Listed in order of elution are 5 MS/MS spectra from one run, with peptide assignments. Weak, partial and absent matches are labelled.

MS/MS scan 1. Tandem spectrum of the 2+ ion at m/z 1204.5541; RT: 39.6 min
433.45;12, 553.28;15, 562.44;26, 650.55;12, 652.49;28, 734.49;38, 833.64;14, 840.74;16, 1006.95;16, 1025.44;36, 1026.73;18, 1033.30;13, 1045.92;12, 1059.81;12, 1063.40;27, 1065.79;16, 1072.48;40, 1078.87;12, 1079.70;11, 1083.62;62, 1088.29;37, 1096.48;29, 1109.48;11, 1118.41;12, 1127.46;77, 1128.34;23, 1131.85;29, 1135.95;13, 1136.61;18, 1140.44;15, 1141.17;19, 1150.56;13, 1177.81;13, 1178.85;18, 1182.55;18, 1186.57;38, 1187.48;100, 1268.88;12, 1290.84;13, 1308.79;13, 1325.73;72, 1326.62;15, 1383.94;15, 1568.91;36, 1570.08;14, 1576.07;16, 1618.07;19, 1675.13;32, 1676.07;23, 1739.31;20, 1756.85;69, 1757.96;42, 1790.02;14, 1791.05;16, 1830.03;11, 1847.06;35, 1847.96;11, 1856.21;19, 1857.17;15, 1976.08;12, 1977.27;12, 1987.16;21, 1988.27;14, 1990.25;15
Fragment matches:
433.45	y4
553.28	b5
562.44	y5
652.49	b6
734.49	y7
833.64	y8
840.74	b8
1025.44	b10
1072.48	y20(2+)
1083.62	y10
1088.29	b20(2+)
1131.85	b21(2+)
1308.79	b12-NH3
1325.73	b12
1326.62	b12 iso1
1383.94	y12
1568.91	y14
1570.08	y14 iso1
1576.07	b14
1675.13	b15
1676.07	b15 iso1
1756.85	y16
1757.96	y16 iso1
1830.03	b17-NH3
1847.06	b17
1847.96	b17 iso1
1856.21	y17
1857.17	y17 iso1
1976.08	b18
1977.27	b18 iso1
1987.16	y18
1988.27	y18 iso1
Best hit: HQGVMVGMGQK(cam)DSYVGDEAQSK
How sure: 50%
Competing matches: HQGVMVGMGQKD(cam)SYVGDEAQSK, 20%

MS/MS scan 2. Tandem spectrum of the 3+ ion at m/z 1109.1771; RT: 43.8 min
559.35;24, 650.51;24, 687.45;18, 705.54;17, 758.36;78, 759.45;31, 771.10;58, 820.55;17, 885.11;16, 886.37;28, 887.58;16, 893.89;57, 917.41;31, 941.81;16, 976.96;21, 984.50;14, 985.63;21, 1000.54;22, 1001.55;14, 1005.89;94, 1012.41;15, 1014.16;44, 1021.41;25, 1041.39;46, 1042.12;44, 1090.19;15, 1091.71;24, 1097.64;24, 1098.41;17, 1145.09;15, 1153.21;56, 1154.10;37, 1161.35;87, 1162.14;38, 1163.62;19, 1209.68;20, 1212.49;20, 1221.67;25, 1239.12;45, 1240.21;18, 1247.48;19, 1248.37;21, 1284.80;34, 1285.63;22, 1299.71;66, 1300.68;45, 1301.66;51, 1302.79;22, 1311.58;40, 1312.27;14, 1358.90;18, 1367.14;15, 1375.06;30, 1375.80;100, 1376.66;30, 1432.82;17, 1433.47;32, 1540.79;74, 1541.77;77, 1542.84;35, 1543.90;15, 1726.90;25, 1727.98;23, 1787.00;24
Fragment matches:
559.35	b6-H2O
650.51	y13(2+)
687.45	b8-H2O
705.54	b8
758.36	y7
759.45	y7 iso1
771.10	y16(2+)
886.37	y9
893.89	b20(2+)
917.41	y30(3+)
984.50	y20(2+)
1000.54	y10
1001.55	y10 iso1
1012.41	y33(3+)
1014.16	b23(2+)
1041.39	y34(3+)
1161.35	y25(2+)
1163.62	b26(2+)
1209.68	y26-H2O(2+)
1247.48	y27(2+)
1284.80	b29(2+)
1299.71	y13
1300.68	y13 iso1
1301.66	b15
1302.79	b15 iso1
1311.58	y28(2+)
1358.90	b16
1375.06	y30(2+)
1432.82	y31(2+)
1540.79	y16
1541.77	y16 iso1
1726.90	y18
1727.98	y18 iso1
Best hit: GFSGLDGAKGDAGPAGP(ox)KGEPGSP(ox)GENGAP(ox)GQMGPR
How sure: 25%
Competing matches: GFSGLDGAKGDAGPAGPKGEP(ox)GSP(ox)GENGAP(ox)GQMGPR, 5%

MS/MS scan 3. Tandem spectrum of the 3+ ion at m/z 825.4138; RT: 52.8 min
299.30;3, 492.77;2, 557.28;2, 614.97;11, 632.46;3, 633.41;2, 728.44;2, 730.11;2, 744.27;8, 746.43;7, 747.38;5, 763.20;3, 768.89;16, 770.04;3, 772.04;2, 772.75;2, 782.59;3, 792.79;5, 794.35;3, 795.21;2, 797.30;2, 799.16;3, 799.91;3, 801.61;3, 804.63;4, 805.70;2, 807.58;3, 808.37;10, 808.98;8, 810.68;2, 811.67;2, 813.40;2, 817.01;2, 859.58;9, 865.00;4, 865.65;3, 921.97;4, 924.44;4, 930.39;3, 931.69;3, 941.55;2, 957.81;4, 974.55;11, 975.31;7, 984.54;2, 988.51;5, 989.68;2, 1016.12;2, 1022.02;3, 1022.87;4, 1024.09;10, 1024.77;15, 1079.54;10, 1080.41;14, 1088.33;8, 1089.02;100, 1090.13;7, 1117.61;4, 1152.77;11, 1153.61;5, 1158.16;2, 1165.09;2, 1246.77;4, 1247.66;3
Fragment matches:
299.30	b2
614.97	b10(2+) or y11-H2O(2+)
632.46	y6
728.44	y7-H2O
744.27	b12(2+)
746.43	y7
768.89	y20(3+)
808.37	b13(2+)
859.58	y8 or y15(2+)
865.00	b14(2+)
921.97	b15(2+)
974.55	y17(2+)
984.54	b8
988.51	y9
989.68	y9 iso1
1022.02	b17(2+)
1024.09	y18(2+)
1079.54	y19-H2O(2+)
1117.61	y10
1152.77	y20(2+)
1246.77	y11
1247.66	y11 iso1
Best hit: (cam)-IKEVTERAEDEEEINAELTAK
How sure: 75%
Competing matches: IK(cam)EVTERAEDEEEINAELTAK, 10%

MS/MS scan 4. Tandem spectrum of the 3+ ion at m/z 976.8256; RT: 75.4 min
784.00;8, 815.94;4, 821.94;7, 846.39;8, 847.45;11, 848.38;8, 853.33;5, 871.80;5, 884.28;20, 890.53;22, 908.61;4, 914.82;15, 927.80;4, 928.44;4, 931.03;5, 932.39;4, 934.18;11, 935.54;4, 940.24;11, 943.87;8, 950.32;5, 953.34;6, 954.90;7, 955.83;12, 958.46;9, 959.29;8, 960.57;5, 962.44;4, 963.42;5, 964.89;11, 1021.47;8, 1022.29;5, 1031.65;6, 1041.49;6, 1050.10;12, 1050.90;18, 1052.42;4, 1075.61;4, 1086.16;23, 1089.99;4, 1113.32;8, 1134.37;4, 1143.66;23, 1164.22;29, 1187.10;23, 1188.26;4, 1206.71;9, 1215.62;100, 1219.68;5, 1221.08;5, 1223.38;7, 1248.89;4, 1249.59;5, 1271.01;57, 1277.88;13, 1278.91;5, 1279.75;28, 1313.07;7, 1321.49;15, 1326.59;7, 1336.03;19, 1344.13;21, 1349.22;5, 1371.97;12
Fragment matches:
784.00	y14(2+)
884.28	y16(2+)
955.83	b19(2+)
1050.90	y19(2+)
1075.61	y10
1086.16	y20(2+)
1143.66	y21(2+)
1187.10	y22(2+)
1206.71	y23-H2O(2+)
1215.62	y23(2+)
1219.68	b24(2+)
1271.01	y24-H2O(2+) or y24-NH3(2+)
1279.75	y24(2+)
1344.13	y25(2+)
Best hit: AGLEQGSDAGYLAESQ(deam)KFGELALTKESK
How sure: 35%

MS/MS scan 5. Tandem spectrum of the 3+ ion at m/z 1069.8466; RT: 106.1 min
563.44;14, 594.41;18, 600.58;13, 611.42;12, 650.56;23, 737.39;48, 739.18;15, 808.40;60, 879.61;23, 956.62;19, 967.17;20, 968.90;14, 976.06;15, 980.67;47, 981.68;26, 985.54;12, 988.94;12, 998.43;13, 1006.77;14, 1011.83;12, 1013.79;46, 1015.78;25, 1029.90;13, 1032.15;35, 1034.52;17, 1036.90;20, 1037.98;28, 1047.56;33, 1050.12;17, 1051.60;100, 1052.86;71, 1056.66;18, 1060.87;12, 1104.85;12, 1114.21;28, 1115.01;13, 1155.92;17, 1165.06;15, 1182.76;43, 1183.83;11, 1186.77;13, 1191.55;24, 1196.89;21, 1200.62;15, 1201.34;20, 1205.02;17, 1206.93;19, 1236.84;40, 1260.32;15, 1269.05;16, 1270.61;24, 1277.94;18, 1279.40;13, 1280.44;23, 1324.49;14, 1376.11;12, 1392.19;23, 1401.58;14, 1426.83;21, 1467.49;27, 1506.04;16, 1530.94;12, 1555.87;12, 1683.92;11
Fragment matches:
563.44	y5
650.56	y6
737.39	y7
808.40	y8
879.61	y9
980.67	y10
981.68	y10 iso1
1013.79	b16(2+)
1051.60	y11
1165.06	b19(2+)
1182.76	y12
1183.83	y12 iso1
1200.62	b20(2+)
1269.05	y23(2+)
Best hit: DIK(cm)EKLC(cam)YVALDFENEMATAASSSSLEK
How sure: 15%
Competing matches: DIKEK(cm)LC(cam)YVALDFENEMATAASSSSLEK, 15%

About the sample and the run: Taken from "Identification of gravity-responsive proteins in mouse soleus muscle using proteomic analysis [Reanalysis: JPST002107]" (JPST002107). Source species: Mus musculus. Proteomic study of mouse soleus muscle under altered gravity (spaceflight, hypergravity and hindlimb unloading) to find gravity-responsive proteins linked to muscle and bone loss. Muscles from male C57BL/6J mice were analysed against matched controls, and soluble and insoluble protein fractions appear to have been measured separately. Cleavage enzyme: trypsin. Fragmentation was carried out by CID, with LTQ Orbitrap Elite as the instrument. The fragment scans are low resolution (about ±0.5 m/z).